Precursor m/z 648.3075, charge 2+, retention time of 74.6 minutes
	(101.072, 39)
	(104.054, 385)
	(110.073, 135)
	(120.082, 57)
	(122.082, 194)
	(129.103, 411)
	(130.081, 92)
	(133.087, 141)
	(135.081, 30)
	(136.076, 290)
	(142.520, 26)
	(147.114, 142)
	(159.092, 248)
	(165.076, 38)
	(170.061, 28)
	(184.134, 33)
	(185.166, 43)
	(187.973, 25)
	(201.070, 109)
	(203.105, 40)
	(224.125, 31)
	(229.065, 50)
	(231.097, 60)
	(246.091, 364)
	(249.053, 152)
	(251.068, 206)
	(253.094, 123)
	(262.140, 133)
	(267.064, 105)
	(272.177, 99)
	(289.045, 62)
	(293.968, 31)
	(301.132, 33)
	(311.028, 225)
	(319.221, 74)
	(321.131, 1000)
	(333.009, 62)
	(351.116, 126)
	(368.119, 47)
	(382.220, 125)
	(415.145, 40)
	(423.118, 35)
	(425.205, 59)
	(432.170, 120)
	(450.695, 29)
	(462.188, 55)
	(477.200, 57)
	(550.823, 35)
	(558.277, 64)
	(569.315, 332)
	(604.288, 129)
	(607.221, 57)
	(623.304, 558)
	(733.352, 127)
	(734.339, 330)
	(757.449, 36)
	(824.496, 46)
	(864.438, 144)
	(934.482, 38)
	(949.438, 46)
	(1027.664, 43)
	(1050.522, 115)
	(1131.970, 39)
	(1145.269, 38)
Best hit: MNWIQPTYDK - secure, 99%
Modified residues: none | Calculated mass: 1294.6016 Da | Mass error: -0.9 ppm | Share of listed intensity explained: 44% | Protein: SUMO-activating enzyme subunit (UBAX, Q2Q4G9) | Neutral mass: 1294.600 Da | Order not fixed by the main ion series: M1-N2, I4-Q5, P6-T7
Labelled peaks: 101.072 is Imm-Q | 104.054 is Imm-M | 129.103 is y1-H2O | 136.076 is Imm-Y | 147.114 is y1 | 159.092 is Imm-W | 229.065 is b2-NH3 | 246.091 is b2 | 262.140 is y2 | 415.145 is b3-NH3 | 425.205 is y3 | 432.170 is b3 | 477.200 is int. PTYD | 623.304 is y5 | 733.352 is y6-H2O | 734.339 is y6-NH3 | 864.438 is y7 | 1050.522 is y8

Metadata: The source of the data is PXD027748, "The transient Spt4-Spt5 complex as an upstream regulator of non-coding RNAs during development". Organism: Paramecium tetraurelia. Conditions of this sample: material: whole-cell extract; time: beginning of sexual cycle (meiosis); medium: WGP medium, then starved; extract: anti-FLAG immunoprecipitate. Proteolysis was carried out with trypsin. Spectra from Q Exactive.